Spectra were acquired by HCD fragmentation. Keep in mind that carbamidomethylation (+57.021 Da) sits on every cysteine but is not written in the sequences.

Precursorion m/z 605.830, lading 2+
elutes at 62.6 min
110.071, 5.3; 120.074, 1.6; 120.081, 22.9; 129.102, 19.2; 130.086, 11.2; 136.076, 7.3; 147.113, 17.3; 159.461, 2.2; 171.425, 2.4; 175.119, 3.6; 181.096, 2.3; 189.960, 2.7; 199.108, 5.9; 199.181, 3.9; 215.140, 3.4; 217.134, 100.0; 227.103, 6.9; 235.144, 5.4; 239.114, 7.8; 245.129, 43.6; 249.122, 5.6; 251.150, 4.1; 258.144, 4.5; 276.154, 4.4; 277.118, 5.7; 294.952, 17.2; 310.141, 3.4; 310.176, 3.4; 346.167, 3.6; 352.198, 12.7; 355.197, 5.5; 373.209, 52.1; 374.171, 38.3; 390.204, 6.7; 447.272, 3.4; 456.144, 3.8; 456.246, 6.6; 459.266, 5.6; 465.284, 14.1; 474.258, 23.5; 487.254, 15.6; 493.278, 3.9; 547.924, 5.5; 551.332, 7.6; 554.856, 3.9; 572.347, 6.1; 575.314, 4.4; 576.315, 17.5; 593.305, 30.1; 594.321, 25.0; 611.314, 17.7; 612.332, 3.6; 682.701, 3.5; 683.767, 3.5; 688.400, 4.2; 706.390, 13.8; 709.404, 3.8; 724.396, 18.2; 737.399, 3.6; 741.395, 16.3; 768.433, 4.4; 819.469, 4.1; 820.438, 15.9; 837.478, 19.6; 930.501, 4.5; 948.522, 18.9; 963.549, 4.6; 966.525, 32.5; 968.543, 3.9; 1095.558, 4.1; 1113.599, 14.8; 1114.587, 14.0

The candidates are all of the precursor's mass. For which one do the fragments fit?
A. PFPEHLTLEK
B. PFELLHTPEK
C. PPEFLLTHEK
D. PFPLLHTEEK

Answer: B (PFELLHTPEK).

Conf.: fairly high
Labelled peaks: 110.071 is immonium H, 120.081 is immonium F, 129.102 is y1-H2O+, 130.086 is y1-NH3+, 147.113 is y1+, 181.096 is internal TP-H2O, 199.108 is internal TP, 217.134 is a2+, 227.103 is internal PE, 239.114 is internal HT, 245.129 is b2+, 249.122 is internal FE-CO, 251.150 is internal LH, 258.144 is y2-H2O+, 276.154 is y2+, 277.118 is internal FE, 352.198 is internal LHT, 355.197 is y3-H2O+, 373.209 is y3+, 374.171 is b3+, 390.204 is internal FEL, 456.246 is y4-H2O+, 465.284 is internal LLHT, 474.258 is y4+, 487.254 is b4+, 493.278 is internal ELLH, 593.305 is y5-H2O+, 611.314 is y5+, 706.390 is y6-H2O+, 709.404 is a6+, 724.396 is y6+, 737.399 is b6+, 819.469 is y7-H2O+, 820.438 is b7-H2O+, 837.478 is y7+, 948.522 is y8-H2O+, 966.525 is y8+, 1113.599 is y9+